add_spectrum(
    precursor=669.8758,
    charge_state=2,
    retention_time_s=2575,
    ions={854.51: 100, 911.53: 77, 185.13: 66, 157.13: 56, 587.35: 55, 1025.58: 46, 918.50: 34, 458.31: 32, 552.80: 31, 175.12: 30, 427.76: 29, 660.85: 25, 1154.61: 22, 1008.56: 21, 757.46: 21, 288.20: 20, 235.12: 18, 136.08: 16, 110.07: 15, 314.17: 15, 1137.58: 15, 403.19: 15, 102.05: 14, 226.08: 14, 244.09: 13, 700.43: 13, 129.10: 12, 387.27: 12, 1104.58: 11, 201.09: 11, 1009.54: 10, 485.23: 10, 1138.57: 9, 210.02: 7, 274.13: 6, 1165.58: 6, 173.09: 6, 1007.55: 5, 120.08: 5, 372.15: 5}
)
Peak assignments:
m/z 854.51: y8
m/z 911.53: y9
m/z 185.13: b2
m/z 157.13: a2
m/z 587.35: y5
m/z 1025.58: y10
m/z 458.31: y4
m/z 175.12: y1
m/z 427.76: y8^2
m/z 1154.61: y11
m/z 1008.56: y10-NH3
m/z 757.46: y7
m/z 288.20: y2
m/z 314.17: b3
m/z 1137.58: y11-NH3
m/z 102.05: immonium E
m/z 226.08: EN-H2O internal
m/z 244.09: EN internal
m/z 700.43: y6
m/z 387.27: y3
m/z 201.09: AE internal
m/z 485.23: b5
m/z 173.09: AE-CO internal
m/z 1007.55: y10-H2O
m/z 372.15: AENG internal
Top candidate: LAENGPGLEAVLR
Confidence: firm, 99%
Modified residues: none
Theoretical neutral mass: 1337.7303 Da
Precursor error: +5.0 ppm
Backbone bonds with an ion: 11 of 12
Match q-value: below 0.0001
Protein match: Uncharacterized protein (RAM_47475, A0A9R0P9V2)
Protein positions: 196-208

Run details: Species sampled: Amycolatopsis mediterranei S699. Recorded for this sample: material: cells. Enzymatic digestion was performed using trypsin. Acquired on Q Exactive.